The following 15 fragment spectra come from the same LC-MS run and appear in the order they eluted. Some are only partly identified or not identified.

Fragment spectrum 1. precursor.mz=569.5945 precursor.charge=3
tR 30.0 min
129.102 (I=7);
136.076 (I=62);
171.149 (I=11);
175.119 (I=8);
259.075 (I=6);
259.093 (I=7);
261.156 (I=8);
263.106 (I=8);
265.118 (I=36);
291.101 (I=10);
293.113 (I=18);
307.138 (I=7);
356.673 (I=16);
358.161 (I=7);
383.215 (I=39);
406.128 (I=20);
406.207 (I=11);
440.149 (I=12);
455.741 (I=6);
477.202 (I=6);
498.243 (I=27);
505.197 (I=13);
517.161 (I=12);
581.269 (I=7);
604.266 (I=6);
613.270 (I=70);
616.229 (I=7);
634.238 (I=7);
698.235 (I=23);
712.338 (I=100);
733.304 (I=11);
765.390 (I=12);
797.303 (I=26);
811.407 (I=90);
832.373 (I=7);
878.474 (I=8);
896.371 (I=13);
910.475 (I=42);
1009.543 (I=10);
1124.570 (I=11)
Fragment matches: 712.338 (y6); 811.407 (y7); 613.270 (y5); 136.076 (imm(Y)); 910.475 (y8); 383.215 (y3); 265.118 (a2); 498.243 (y4); 797.303 (b6); 698.235 (b5); 406.128 (int. M[+15.9949]E[+14.0157]D); 293.113 (b2); 356.673 (y6^2+); 896.371 (b7); 505.197 (int. M[+15.9949]E[+14.0157]DV); 440.149 (b3); 406.207 (y7^2+); 733.304 (b6-CH4SO); 1124.570 (y10); 291.101 (int. M[+15.9949]E[+14.0157]); 1009.543 (y9); 175.119 (y1); 263.106 (int. M[+15.9949]E[+14.0157]-CO); 358.161 (int. E[+14.0157]DV); 307.138 (y5^2+); 634.238 (b5-CH4SO); 832.373 (b7-CH4SO); 259.093 (int. E[+14.0157]D); 455.741 (y8^2+)
Call: YEM[+15.9949]E[+14.0157]DVVVVDDHAR
How sure: fairly confident, 85%
Next best: none close
Mass error: -0.0 ppm; Cleavages seen: 11 of 13; Protein match: succinate dehydrogenase (sdhA, A0A0S3UKA6); Position in protein: 191-204; Species: Prevotella intermedia

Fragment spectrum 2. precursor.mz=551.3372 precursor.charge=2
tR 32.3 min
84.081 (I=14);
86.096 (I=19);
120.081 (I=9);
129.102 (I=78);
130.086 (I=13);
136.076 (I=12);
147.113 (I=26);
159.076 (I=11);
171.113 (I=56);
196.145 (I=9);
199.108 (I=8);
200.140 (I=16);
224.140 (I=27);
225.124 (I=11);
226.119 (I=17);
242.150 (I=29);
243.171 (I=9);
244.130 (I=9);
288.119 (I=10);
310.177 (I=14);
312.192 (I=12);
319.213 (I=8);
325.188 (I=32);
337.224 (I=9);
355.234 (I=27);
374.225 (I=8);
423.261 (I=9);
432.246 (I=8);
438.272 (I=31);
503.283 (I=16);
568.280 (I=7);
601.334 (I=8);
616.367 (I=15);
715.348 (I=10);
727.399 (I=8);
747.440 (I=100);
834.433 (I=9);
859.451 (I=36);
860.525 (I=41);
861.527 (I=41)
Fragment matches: 747.440 (y6); 129.102 (y1-H2O); 861.527 (y7 iso1); 860.525 (y7); 325.188 (int. PQV); 438.272 (int. LPQV); 242.150 (b2); 355.234 (b3); 224.140 (b2-H2O); 147.113 (y1); 86.096 (imm(L/I)); 226.119 (int. PQ); 310.177 (y2); 84.081 (imm(K-NH3)); 130.086 (y1-NH3); 136.076 (imm(Y)); 225.124 (b2-NH3); 337.224 (b3-H2O); 423.261 (y3); 601.334 (int. PQVIY); 374.225 (y6^2+)
Call: [+42.0106]-AKLPQVIYK
How sure: fairly confident, 85%
Next best: none close
Mass error: +0.4 ppm; Cleavages seen: 5 of 8

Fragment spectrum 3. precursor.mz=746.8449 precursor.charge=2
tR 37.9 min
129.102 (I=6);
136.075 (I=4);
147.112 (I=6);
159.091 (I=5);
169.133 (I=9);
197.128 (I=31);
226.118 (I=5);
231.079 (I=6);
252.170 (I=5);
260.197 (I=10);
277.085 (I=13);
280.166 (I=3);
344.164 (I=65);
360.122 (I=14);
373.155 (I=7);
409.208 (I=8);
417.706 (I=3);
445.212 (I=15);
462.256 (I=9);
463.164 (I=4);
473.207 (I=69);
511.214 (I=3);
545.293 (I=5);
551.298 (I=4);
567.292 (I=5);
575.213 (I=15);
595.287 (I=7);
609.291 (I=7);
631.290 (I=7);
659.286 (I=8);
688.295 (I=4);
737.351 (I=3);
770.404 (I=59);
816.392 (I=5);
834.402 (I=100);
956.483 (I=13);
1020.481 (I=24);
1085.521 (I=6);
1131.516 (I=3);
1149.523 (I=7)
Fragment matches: 834.402 (y7); 473.207 (b4); 344.164 (b3); 770.404 (y7-CH4SO); 1020.481 (y8); 575.213 (int. PQM[+15.9949]SD); 445.212 (a4); 956.483 (y8-CH4SO); 260.197 (y2); 462.256 (y4); 659.286 (b5); 373.155 (int. PQM[+15.9949]); 609.291 (y5); 1149.523 (y9); 631.290 (a5); 1085.521 (y9-CH4SO); 147.112 (y1); 129.102 (y1-H2O); 816.392 (y7-H2O); 159.091 (imm(W)); 226.118 (int. PQ); 545.293 (y5-CH4SO); 688.295 (int. PQM[+15.9949]SDL); 1131.516 (y9-H2O); 737.351 (y6); 417.706 (y7^2+)
Call: [+42.0106]-LGMEWPQM[+15.9949]SDLK
How sure: fairly confident, 90%
Next best: none close
Mass error: +1.0 ppm; Cleavages seen: 8 of 11

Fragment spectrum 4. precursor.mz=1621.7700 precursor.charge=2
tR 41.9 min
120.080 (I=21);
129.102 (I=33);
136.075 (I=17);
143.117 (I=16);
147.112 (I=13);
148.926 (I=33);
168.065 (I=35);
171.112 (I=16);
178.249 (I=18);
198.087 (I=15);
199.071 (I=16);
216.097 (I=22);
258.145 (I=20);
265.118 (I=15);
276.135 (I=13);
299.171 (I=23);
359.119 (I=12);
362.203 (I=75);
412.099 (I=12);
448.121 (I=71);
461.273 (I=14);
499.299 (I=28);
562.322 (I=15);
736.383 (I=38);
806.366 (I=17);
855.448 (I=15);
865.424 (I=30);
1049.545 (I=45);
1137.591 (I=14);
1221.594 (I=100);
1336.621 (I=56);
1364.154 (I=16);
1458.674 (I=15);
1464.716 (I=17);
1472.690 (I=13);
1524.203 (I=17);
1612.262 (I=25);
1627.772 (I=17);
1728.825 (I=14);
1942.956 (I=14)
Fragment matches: 1221.594 (y12); 362.203 (y3); 1336.621 (y13); 1049.545 (y10); 736.383 (y7); 129.102 (y1-H2O); 865.424 (y8); 1612.262 (precursor-H2O^2+); 299.171 (b3); 216.097 (int. QS); 120.080 (imm(F)); 258.145 (y2-NH3); 1464.716 (y14); 136.075 (imm(Y)); 1627.772 (y15); 806.366 (b8); 1364.154 (y25^2+); 171.112 (b2); 143.117 (a2); 198.087 (int. QS-H2O); 265.118 (int. TY); 562.322 (y5); 1728.825 (y16); 1942.956 (y18); 461.273 (y4); 276.135 (int. FQ); 147.112 (y1); 359.119 (int. N[+0.9840]GDA)
Call: AVQSESGFQTTYTLTYKN[+0.9840]GDAIESSTVSQK picked at isotope +1
How sure: fairly confident, 90%
Next best: none close
Cleavages seen: 17 of 29

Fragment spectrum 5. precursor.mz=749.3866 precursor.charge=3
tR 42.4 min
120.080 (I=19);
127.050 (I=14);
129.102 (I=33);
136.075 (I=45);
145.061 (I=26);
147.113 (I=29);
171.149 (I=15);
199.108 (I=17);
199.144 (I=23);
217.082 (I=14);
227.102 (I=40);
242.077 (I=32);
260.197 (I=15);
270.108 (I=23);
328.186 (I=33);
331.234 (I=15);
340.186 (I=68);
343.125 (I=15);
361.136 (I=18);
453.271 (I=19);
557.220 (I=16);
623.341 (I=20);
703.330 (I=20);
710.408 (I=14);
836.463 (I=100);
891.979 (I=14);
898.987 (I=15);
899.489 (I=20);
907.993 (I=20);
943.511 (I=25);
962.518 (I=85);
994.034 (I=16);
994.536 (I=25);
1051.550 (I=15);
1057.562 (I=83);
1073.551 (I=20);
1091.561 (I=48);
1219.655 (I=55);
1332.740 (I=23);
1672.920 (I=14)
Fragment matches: 836.463 (y14^2+); 962.518 (y8); 340.186 (int. PEL); 1219.655 (y10); 1091.561 (y9); 136.075 (imm(Y)); 227.102 (int. PE); 129.102 (y1-H2O); 242.077 (b3-H2O); 147.113 (y1); 145.061 (b2); 994.536 (y17^2+ iso1); 943.511 (y16^2+); 1332.740 (y11); 1073.551 (y9-H2O); 899.489 (y15-H2O^2+ iso1); 623.341 (y5); 907.993 (y15^2+); 703.330 (int. PLEYEA); 453.271 (int. PELI); 361.136 (b4); 199.108 (int. PE-CO); 994.034 (y17^2+); 557.220 (b6-H2O); 898.987 (y15-H2O^2+); 343.125 (b4-H2O); 331.234 (y3); 1051.550 (y18^2+); 260.197 (y2); 217.082 (int. DT); 127.050 (b2-H2O); 710.408 (int. PELIKE)
Call: GSDTAE[+14.0157]PELIKEPLEYEAIK
How sure: fairly confident, 90%
Next best: none close
Mass error: +0.6 ppm; Cleavages seen: 13 of 19; Protein match: succinate dehydrogenase (sdhA, A0A0S3UKA6); Position in protein: 633-652; Species: Prevotella intermedia

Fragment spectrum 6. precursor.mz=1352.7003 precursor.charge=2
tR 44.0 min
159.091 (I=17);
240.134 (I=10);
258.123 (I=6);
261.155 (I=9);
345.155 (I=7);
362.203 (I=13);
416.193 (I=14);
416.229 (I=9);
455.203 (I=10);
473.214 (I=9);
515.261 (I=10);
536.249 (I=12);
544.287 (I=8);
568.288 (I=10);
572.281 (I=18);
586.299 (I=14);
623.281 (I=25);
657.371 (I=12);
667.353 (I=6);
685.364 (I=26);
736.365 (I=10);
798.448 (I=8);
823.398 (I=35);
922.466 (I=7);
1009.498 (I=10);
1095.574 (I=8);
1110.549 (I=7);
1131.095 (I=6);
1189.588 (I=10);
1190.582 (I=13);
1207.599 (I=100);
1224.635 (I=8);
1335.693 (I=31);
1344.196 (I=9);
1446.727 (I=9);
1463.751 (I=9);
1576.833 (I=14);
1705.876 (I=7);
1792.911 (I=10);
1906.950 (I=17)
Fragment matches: none made
Call: no peptide assigned

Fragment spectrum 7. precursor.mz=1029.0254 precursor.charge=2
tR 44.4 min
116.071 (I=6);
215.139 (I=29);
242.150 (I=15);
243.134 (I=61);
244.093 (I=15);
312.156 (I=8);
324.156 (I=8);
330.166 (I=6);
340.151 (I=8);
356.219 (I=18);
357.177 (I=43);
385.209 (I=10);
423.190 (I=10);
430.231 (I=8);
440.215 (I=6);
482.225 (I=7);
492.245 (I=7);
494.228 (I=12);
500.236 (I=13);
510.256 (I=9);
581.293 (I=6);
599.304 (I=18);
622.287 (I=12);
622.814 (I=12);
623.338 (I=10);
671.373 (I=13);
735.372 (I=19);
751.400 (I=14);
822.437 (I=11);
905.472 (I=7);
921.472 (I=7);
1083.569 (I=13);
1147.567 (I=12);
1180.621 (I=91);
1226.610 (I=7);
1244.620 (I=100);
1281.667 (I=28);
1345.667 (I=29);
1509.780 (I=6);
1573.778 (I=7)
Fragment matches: 1244.620 (y11); 1180.621 (y11-CH4SO); 243.134 (b2); 357.177 (int. LQD); 215.139 (a2); 1345.667 (y12); 1281.667 (y12-CH4SO); 735.372 (y6); 356.219 (b3); 599.304 (b5); 244.093 (int. QD); 242.150 (int. LQ); 1083.569 (y10-CH4SO); 500.236 (int. E[+14.0157]LQD); 671.373 (y6-CH4SO); 1147.567 (y10); 494.228 (y4); 622.287 (y5); 622.814 (y11^2+); 423.190 (y3); 623.338 (int. PPESVL); 385.209 (int. E[+14.0157]LQ); 510.256 (int. PPESV); 324.156 (int. PPE); 430.231 (y4-CH4SO); 312.156 (int. DIT-H2O); 921.472 (y8); 1573.778 (y14); 1226.610 (y11-H2O); 1509.780 (y14-CH4SO); 581.293 (b5-H2O); 330.166 (int. DIT)
Call: VE[+14.0157]LQDITPPESVLQAM[+15.9949]EK
How sure: fairly confident, 90%
Next best: none close
Mass error: -1.7 ppm; Cleavages seen: 12 of 17

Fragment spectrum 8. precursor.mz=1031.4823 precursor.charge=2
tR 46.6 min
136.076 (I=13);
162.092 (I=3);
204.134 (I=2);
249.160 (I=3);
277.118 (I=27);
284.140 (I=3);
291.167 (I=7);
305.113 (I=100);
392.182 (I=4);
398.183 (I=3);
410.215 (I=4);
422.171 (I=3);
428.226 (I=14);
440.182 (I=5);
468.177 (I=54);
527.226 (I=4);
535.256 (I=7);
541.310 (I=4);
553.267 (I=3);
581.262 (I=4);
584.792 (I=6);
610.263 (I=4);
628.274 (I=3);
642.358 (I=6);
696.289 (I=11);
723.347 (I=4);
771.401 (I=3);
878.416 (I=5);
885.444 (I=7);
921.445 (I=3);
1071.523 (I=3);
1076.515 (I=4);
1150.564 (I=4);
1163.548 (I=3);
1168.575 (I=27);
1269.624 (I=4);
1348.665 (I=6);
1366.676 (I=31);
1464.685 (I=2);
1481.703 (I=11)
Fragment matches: 305.113 (b2); 468.177 (b3); 1366.676 (y12); 1168.575 (y10); 277.118 (a2); 428.226 (y4); 136.076 (imm(Y)); 1481.703 (y13); 696.289 (b5); 291.167 (y3); 885.444 (y8); 584.792 (y10^2+); 642.358 (y6); 1348.665 (y12-H2O); 440.182 (a3); 527.226 (int. PWNE); 541.310 (y5); 410.215 (y4-H2O); 1269.624 (y11); 581.262 (b4); 392.182 (int. DYI); 1150.564 (y10-H2O); 162.092 (a1); 771.401 (y7); 1071.523 (y9); 553.267 (a4); 284.140 (int. PW); 628.274 (int. PWNET); 398.183 (int. PWN); 1464.685 (y13-NH3); 204.134 (y2)
Call: [+26.0157]-YDYIDPTPWNETIHSGK
How sure: fairly confident, 90%
Next best: none close
Mass error: +1.0 ppm; Cleavages seen: 14 of 16

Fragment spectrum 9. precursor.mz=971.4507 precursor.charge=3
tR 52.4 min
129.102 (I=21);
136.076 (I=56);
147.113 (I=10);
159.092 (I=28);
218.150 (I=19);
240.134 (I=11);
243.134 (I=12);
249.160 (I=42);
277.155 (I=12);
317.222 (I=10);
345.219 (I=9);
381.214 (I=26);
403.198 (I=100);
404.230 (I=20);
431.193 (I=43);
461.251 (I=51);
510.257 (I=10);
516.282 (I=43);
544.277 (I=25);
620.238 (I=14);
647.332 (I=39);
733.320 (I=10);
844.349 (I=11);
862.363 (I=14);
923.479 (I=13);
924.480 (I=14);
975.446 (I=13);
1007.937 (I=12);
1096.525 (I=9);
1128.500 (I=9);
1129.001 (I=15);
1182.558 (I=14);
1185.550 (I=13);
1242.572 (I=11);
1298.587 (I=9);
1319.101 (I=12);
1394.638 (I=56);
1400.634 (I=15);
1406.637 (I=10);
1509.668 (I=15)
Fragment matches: 403.198 (a4); 136.076 (imm(Y)); 1394.638 (y12); 461.251 (y4); 431.193 (b4); 516.282 (a5); 249.160 (a2); 647.332 (y5); 159.092 (imm(W)); 381.214 (int. N[-17.0265]GLI); 544.277 (b5); 129.102 (y1-H2O); 404.230 (y3); 218.150 (y2); 1509.668 (y13); 1129.001 (y19^2+ iso1); 924.480 (y7 iso1); 1182.558 (y10); 923.479 (y7); 277.155 (b2); 243.134 (int. IE); 147.113 (y1); 1128.500 (y19^2+)
Call: IYN[-17.0265]GLIELSC[+57.0215]EKDPDSGDYLWGWAK
How sure: leaning, 75%
Next best: none close

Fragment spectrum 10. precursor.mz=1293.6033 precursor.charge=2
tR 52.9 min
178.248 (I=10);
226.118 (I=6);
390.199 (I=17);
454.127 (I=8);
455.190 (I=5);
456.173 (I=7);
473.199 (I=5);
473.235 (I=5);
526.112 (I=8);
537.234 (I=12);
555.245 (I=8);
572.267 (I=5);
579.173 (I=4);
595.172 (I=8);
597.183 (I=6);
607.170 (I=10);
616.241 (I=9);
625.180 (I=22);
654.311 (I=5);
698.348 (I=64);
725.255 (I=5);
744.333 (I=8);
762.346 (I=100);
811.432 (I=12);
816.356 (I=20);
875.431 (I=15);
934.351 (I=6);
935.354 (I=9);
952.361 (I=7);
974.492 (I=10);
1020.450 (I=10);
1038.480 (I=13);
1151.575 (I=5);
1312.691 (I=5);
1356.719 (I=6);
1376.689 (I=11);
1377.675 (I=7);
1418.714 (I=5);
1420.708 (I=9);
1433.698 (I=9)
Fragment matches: 762.346 (y7); 698.348 (y7-CH4SO); 625.180 (b6); 390.199 (y4); 875.431 (y8); 537.234 (y5); 811.432 (y8-CH4SO); 974.492 (y9-CH4SO); 607.170 (b6-H2O); 1420.708 (y13); 616.241 (int. PQM[+15.9949]GGE); 744.333 (y7-H2O); 526.112 (b5); 952.361 (b9); 934.351 (b9-H2O); 597.183 (a6); 1356.719 (y13-CH4SO); 226.118 (int. PQ); 473.235 (y5-CH4SO); 1151.575 (y10)
Call: QSAADVVLDITPTAIYLPQM[+15.9949]GGEK with an iron(III) ion in place of three protons (+52.911 Da) (unlocalised)
How sure: tentative, 40%
Next best: none close

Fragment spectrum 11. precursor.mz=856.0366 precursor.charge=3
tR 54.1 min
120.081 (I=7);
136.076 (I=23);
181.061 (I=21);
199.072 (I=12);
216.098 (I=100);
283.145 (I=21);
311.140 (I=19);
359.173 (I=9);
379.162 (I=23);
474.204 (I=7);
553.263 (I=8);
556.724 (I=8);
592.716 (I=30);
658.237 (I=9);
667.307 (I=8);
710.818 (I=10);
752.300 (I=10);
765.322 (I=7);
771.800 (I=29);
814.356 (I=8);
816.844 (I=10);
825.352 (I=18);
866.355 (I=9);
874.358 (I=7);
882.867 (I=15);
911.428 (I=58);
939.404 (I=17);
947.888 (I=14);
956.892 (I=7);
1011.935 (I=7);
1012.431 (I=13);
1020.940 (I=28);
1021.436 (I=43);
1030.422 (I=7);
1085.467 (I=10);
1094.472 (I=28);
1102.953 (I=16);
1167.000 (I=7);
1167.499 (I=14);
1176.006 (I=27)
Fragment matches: 216.098 (b2); 911.428 (y7); 1021.436 (y16^2+ iso1); 1020.940 (y16^2+); 1094.472 (y17^2+); 1176.006 (y18^2+); 136.076 (imm(Y)); 379.162 (b3); 283.145 (int. YF-CO); 311.140 (int. YF); 825.352 (y13^2+); 939.404 (y15^2+); 882.867 (y14^2+); 1167.499 (y18-NH3^2+); 1012.431 (y16-NH3^2+); 199.072 (b2-NH3); 816.844 (y13-NH3^2+); 1085.467 (y17-H2O^2+); 359.173 (int. MIN); 667.307 (y5); 553.263 (y4); 1011.935 (y16-H2O^2+); 765.322 (int. PFNYQD); 120.081 (imm(F)); 474.204 (int. YFY); 874.358 (y14-NH3^2+); 1167.000 (y18-H2O^2+)
Call: SQYFYIDNDMINIPFNYQDK with a calcium ion in place of two protons (+37.947 Da) (unlocalised)
How sure: tentative, 40%
Next best: none close

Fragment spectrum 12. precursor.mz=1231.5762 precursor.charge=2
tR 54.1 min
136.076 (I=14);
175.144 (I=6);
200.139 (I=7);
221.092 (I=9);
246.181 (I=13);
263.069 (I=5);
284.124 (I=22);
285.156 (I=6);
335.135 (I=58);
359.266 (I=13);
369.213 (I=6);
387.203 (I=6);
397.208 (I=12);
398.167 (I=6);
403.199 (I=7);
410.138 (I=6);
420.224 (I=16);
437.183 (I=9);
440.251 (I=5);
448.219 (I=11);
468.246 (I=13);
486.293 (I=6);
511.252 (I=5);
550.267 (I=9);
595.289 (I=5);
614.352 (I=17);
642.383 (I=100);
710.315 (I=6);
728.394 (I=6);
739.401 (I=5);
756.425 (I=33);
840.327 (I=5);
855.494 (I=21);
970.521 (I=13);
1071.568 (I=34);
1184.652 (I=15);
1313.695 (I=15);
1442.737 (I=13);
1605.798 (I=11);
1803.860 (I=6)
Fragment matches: none made
Call: no confident match

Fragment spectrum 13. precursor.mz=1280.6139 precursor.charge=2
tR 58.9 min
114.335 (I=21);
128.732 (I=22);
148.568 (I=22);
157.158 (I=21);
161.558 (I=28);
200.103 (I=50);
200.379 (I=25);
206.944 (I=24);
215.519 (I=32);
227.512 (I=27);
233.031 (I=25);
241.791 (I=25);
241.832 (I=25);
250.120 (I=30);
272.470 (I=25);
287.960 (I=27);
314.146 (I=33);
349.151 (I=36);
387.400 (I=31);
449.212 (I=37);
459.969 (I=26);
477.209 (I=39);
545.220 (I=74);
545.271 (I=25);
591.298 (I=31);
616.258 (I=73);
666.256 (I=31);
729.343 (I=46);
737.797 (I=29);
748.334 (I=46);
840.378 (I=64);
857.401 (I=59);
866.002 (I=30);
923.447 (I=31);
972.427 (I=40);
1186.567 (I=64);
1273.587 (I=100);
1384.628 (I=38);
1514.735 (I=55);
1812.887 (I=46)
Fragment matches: 1273.587 (y12); 545.220 (y5); 616.258 (y6); 840.378 (y8-NH3); 1186.567 (y11); 857.401 (y8); 1514.735 (y14); 200.103 (b2); 729.343 (y7); 1812.887 (y17); 972.427 (y9); 477.209 (b4); 1384.628 (y13-NH3); 449.212 (a4); 349.151 (int. NYA); 314.146 (b3)
Call: AQNYAEAANLLQSTLDQLAGN[-17.0265]DEK
How sure: leaning, 70%
Next best: none close

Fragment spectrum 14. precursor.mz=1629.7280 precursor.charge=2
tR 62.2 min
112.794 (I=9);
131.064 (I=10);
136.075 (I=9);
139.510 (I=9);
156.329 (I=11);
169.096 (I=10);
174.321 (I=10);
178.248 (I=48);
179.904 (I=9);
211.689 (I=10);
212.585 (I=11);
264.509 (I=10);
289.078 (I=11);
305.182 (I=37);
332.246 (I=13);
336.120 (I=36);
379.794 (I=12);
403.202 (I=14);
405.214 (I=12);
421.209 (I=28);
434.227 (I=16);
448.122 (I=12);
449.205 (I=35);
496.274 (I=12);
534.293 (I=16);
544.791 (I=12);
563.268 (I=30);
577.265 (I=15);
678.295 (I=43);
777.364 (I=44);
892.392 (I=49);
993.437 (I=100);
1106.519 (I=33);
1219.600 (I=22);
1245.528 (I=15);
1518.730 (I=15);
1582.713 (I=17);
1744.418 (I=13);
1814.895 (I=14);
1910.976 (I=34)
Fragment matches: 993.437 (y9); 892.392 (y8); 777.364 (y7); 678.295 (y6); 305.182 (y3); 336.120 (int. N[+0.9840]GY); 449.205 (b4); 1106.519 (y10); 563.268 (y5); 421.209 (a4); 1219.600 (y11); 1582.713 (y14); 434.227 (y4); 1245.528 (b10); 405.214 (int. YIQ); 136.075 (imm(Y))
Call: LN[+0.9840]GYIQYNYDGMELTDM[+15.9949]LITDVDEETGK picked at isotope +1
How sure: fairly confident, 90%
Next best: none close
Cleavages seen: 12 of 27; Protein match: Uncharacterized protein (CTM46_04625, A0A2D3LJS8); Position in protein: 210-237; Species: Prevotella intermedia

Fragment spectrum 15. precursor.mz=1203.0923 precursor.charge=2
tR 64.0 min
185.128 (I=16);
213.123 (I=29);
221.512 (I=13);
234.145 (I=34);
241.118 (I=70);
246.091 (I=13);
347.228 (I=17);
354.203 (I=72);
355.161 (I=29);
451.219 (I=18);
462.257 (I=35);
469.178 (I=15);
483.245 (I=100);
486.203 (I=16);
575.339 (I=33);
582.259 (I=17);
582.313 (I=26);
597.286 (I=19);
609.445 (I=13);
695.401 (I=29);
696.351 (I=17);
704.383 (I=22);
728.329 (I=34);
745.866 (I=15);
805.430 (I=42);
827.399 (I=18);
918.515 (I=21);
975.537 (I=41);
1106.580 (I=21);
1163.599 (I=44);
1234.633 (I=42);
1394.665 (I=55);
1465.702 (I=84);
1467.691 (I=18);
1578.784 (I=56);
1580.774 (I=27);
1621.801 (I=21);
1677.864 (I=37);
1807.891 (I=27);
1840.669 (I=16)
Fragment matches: 483.245 (int. PE[+14.0157]LE); 1465.702 (y14); 354.203 (int. PE[+14.0157]L); 241.118 (int. PE[+14.0157]); 1578.784 (y15); 1394.665 (y13); 1163.599 (y11); 805.430 (y7); 1234.633 (y12); 975.537 (y9); 1677.864 (y16); 462.257 (y4); 728.329 (b6); 234.145 (y2); 575.339 (y5); 213.123 (int. PE[+14.0157]-CO); 355.161 (int. NPE[+14.0157]); 695.401 (int. PE[+14.0157]LEVL); 582.313 (int. PE[+14.0157]LEV); 704.383 (y6); 1106.580 (y10); 918.515 (y8); 827.399 (b7); 582.259 (b5-NH3); 347.228 (y3); 185.128 (int. LA); 486.203 (b4); 469.178 (b4-NH3); 246.091 (b2)
Call: MNPE[+14.0157]LEVLAC[+57.0215]AGMGLTELDLSK
How sure: fairly confident, 85%
Next best: none close
Mass error: +0.5 ppm; Cleavages seen: 17 of 21

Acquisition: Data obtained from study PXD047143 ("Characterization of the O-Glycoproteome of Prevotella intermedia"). The sample analysed here came from Prevotella intermedia ATCC 25611 = DSM 20706. Recorded for this sample: strain: ATCC 25611. Enzyme: trypsin. What were the spectra measured on? Orbitrap Fusion Lumos.